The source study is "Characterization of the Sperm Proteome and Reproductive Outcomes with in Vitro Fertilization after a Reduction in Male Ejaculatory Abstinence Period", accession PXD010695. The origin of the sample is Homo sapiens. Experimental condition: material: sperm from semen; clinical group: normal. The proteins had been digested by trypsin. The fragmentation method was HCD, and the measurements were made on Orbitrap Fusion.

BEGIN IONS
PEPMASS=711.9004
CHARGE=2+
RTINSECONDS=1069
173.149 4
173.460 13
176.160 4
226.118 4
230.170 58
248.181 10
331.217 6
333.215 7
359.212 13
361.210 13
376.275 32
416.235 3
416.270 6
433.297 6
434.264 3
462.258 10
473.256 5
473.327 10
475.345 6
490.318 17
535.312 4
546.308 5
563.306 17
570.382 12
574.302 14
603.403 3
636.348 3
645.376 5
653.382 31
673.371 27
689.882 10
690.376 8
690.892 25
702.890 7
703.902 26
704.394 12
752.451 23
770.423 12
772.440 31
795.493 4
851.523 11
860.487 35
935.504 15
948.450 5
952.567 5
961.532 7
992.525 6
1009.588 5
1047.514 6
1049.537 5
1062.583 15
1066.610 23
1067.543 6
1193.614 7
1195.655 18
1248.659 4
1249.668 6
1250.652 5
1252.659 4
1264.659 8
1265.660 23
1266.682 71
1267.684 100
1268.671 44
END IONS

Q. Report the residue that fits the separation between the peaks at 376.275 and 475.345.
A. The observed gap, 99.070, agrees with the residue mass of valine (V), 99.068.

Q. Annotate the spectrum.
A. y1 +K(+229.16) at 376.275 | y2 +V at 475.345 | y3 +Q at 603.403 | y5 +PC(+57.02) at 860.487 | y6 +T at 961.532 | y7 +T at 1062.583 | b1 +(+229.16)-M at 361.210 | b2 +T at 462.258 | b3 +T at 563.306 | b6 +PC(+57.02)Q at 948.450 | b7 +V at 1047.514 | a1 at 333.215 | a2 at 434.264 | a3 at 535.312 | precursor-H2O^2+ at 702.890 | cleaved tag at 230.170

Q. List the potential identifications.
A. (+229.16)-MTTPC(+57.02)QVK(+229.16) - almost certain, 99%

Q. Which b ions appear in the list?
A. b1, b2, b3, b6 and b7.

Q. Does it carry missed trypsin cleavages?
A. Zero.

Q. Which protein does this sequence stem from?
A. Ankyrin repeat domain-containing protein 45 (ANKRD45, Q5TZF3), residues 240 to 247.